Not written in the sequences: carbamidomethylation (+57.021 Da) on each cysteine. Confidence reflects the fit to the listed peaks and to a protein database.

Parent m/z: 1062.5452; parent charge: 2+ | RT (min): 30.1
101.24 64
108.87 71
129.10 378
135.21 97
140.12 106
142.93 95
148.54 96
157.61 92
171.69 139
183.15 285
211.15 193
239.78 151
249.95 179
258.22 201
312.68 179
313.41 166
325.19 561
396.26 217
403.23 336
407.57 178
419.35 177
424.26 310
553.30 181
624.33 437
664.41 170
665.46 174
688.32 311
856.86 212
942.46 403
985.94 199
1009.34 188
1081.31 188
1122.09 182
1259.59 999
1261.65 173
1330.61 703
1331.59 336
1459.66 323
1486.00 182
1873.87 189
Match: LKPLNVEAPEATEEAEGQAK 0.60
Measured neutral mass: 2123.076 Da
Assigned peaks:
129.10  y1-H2O+
325.19  int PLN
403.23  y4+
424.26  int PLNV
553.30  int PLNVE
1259.59  y12+
1330.61  y13+
1459.66  y14+

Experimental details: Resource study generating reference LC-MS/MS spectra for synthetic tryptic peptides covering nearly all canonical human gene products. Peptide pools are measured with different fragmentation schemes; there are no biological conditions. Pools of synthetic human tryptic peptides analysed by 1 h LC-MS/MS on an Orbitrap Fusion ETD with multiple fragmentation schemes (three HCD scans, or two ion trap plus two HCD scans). Recorded for this sample: run type: standard. Ion dissociation was performed by HCD. Material: synthetic peptides.